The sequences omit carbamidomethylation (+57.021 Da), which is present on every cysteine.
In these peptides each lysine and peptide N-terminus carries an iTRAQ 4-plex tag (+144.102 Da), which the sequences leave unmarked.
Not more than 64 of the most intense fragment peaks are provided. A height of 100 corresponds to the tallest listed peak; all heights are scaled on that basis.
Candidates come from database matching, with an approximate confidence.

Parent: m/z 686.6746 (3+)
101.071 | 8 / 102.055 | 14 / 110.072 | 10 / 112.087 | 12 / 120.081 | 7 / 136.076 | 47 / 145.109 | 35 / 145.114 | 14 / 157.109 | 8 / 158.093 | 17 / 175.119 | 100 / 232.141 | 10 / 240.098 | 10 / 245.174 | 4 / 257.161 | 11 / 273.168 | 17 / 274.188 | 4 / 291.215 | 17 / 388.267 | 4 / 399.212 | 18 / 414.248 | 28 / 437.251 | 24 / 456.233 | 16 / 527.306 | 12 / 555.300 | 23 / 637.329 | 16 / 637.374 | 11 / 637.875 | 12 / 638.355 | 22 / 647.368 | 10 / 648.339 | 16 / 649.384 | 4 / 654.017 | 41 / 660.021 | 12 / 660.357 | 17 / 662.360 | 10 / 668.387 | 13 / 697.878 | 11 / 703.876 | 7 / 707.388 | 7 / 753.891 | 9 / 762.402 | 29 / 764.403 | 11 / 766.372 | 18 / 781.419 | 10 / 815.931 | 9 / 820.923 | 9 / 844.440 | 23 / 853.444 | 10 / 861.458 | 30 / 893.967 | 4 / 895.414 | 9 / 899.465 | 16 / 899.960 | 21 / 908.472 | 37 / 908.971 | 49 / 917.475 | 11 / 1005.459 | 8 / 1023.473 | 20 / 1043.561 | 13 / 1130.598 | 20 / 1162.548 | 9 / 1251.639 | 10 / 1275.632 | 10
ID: QGS[Phospho]GVILRQEEAEYVR
Estimated probability: 99%
Elemental formula: C82[13C]3H141N25[15N]O31P
Calculated mass: 2057.0065 Da
Mass error: -2.2 ppm
Bond coverage: 9 of 15
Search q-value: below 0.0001
Protein: Adapter molecule crk (Crk, Q64010)
Protein's organism: Mus musculus
Measured neutral mass: 2057.002 Da
Order not shown by the fragments: G2-S3, G4-I6, L7-R8, A12-E13
Ions assigned: 101.071 Imm-Q; 102.055 Imm-E; 112.087 Imm-R-NH3; 136.076 Imm-Y; 145.109 tag ion; 157.109 y1-H2O; 158.093 y1-NH3; 175.119 y1; 245.174 a1; 257.161 y2-NH3; 273.168 b1; 274.188 y2; 399.212 b3-H3PO4; 437.251 y3; 456.233 b4-H3PO4; 555.300 b5-H3PO4; 637.329 y5; 654.017 parent-H3PO4+++; 662.360 b11-H3PO4++; 668.387 b6-H3PO4; 697.878 b12-H3PO4++; 762.402 b13-H3PO4++; 766.372 b6; 781.419 y13++; 815.931 y14-H3PO4++; 844.440 y15-H3PO4++; 895.414 y7; 1005.459 y8-H2O; 1023.473 y8; 1162.548 y9-NH3; 1275.632 b10-NH3

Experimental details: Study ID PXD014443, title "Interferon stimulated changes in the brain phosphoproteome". Organism(s): Mus musculus. Proteins were cut into peptides with trypsin. MS/MS acquired on Q Exactive.